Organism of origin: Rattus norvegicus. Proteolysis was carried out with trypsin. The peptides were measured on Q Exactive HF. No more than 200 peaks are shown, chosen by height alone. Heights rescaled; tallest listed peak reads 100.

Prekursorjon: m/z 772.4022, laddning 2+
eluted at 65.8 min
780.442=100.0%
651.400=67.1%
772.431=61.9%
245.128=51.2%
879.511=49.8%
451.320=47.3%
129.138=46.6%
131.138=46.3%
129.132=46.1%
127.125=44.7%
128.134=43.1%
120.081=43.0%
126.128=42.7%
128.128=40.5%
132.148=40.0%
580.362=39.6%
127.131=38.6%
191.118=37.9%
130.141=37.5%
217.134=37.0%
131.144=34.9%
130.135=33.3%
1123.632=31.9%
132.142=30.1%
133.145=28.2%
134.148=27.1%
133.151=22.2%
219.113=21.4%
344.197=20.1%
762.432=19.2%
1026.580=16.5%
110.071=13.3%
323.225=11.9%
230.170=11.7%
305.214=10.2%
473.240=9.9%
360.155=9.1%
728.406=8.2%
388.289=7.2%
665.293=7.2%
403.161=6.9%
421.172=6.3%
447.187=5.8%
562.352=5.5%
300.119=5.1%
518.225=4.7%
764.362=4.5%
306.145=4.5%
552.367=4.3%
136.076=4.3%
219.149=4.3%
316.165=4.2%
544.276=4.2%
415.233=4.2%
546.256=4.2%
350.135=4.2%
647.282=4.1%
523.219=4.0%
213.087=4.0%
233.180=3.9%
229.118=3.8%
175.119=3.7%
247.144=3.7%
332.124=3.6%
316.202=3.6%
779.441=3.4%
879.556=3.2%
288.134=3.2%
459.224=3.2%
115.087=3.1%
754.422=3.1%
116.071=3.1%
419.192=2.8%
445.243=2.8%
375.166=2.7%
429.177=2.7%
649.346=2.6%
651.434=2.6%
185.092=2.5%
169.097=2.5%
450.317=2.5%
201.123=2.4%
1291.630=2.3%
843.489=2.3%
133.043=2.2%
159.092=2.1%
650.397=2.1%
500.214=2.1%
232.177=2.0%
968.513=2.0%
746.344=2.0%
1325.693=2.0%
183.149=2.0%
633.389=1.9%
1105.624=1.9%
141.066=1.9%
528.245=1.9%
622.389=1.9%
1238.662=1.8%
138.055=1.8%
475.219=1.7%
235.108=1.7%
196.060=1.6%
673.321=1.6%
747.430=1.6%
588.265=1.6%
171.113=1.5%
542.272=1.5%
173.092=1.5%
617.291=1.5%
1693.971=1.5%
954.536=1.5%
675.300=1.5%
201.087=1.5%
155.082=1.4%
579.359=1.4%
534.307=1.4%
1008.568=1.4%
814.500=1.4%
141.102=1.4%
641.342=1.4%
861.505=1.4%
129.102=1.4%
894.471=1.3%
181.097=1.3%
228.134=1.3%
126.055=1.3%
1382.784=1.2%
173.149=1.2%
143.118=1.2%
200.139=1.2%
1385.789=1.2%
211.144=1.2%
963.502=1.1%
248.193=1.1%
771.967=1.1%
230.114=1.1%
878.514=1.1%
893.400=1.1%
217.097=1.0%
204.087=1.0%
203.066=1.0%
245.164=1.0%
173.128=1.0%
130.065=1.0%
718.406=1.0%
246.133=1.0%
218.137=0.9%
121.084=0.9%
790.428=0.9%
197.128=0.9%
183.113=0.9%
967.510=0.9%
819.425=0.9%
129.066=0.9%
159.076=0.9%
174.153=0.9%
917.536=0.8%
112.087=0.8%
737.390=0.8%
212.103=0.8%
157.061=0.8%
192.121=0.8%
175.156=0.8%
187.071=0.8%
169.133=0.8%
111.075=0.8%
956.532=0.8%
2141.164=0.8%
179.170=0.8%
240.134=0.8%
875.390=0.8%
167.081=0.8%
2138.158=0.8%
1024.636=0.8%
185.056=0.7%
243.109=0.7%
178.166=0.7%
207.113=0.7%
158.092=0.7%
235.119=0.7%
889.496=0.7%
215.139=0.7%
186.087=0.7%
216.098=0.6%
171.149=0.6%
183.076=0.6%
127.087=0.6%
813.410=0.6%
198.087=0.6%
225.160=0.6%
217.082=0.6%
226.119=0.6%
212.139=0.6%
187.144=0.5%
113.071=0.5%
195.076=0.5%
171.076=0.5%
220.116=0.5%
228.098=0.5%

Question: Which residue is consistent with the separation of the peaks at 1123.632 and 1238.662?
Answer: Measured gap 115.030 versus residue mass 115.027: a match to aspartate (D).

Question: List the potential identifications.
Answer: AFSDPFVEAEK[+304.2071]
How sure: 0.99
Could also be: none found

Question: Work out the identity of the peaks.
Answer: 120.081 F immonium, 121.084 F immonium iso1, 126.128 reporter ion, 127.125 reporter ion, 127.131 reporter ion, 128.128 reporter ion, 128.134 reporter ion, 129.132 reporter ion, 129.138 reporter ion, 130.135 reporter ion, 130.141 reporter ion, 131.138 reporter ion, 131.144 reporter ion, 132.142 reporter ion, 132.148 reporter ion, 133.145 reporter ion, 133.151 reporter ion, 134.148 reporter ion, 173.092 internal EA-CO, 183.076 internal EA-H2O, 185.056 internal SD-H2O, 185.092 internal DP-CO, 191.118 a2, 192.121 a2 iso1, 201.087 internal EA, 201.123 internal VE-CO, 203.066 internal SD, 207.113 internal FS-CO, 213.087 internal DP, 217.097 internal FS-H2O, 217.134 internal PF-CO, 218.137 internal PF-CO iso1, 219.113 b2, 219.149 internal FV-CO, 220.116 b2 iso1, 229.118 internal VE, 235.108 internal FS, 245.128 internal PF, 246.133 internal PF iso1, 247.144 internal FV, 288.134 b3-H2O, 300.119 internal SDP, 305.214 intact tag, 306.145 b3, 332.124 internal FSD-H2O, 344.197 internal PFV, 350.135 internal FSD, 360.155 internal DPF, 403.161 b4-H2O, 421.172 b4, 447.187 internal FSDP, 451.320 y1, 459.224 internal DPFV, 473.240 internal PFVE, 500.214 b5-H2O, 518.225 b5, 544.276 internal PFVEA, 562.352 y2-H2O, 580.362 y2, 633.389 y3-H2O, 647.282 b6-H2O, 651.400 y3, 665.293 b6, 673.321 internal PFVEAE, 746.344 b7-H2O, 762.432 y4-H2O, 764.362 b7, 780.442 y4, 861.505 y5-H2O, 875.390 b8-H2O, 879.511 y5, 893.400 b8, 1008.568 y6-H2O, 1026.580 y6, 1105.624 y7-H2O, 1123.632 y7, 1238.662 y8, 1325.693 y9

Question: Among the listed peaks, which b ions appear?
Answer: b2, b3, b4, b5, b6, b7 and b8.